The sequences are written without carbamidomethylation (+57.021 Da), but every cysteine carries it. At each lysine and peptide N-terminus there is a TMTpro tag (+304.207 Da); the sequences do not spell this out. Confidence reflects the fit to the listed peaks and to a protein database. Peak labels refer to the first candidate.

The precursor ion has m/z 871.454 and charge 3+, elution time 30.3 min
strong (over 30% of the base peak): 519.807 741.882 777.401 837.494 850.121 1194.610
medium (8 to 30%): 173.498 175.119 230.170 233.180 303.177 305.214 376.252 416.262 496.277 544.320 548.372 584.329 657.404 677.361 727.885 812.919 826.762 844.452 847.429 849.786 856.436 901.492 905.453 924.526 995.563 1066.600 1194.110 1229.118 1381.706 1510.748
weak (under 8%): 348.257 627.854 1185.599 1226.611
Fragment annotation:
* 175.119 = y(1)
* 303.177 = y(2)
* 305.214 = tag ion
* 416.262 = y(3)
* 519.807 = b(4)^2
* 544.320 = y(4)
* 584.329 = b(5)^2
* 657.404 = y(5)
* 677.361 = b(7)^2
* 741.882 = b(8)^2
* 777.401 = b(9)^2
* 812.919 = b(10)^2
* 837.494 = y(7)-CH4SO
* 847.429 = b(11)-H2O^2
* 850.121 = precursor-CH4SO^3
* 856.436 = b(11)^2
* 901.492 = y(7)
* 924.526 = y(8)-CH4SO
* 995.563 = y(9)-CH4SO
* 1066.600 = y(10)-CH4SO
* 1381.706 = y(13)-CH4SO
* 1510.748 = y(14)-CH4SO
Potential peptides:
1) GKEDEGEEAASPM(+15.99)LQIQR: 0.99
Mods: oxidation on M13; Elemental formula: C97[13C]14H184N26[15N]4O39S; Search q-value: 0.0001; Order not shown by the fragments: G1-D4, G6-E7, P12-M13

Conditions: The sample derives from Rattus norvegicus. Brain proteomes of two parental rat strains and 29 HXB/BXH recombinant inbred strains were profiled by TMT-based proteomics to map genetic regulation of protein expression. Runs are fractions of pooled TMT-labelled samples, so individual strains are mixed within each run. Recorded for this sample: material: whole brain. Peptides were generated by digestion with trypsin. These are HCD spectra acquired on Orbitrap Fusion.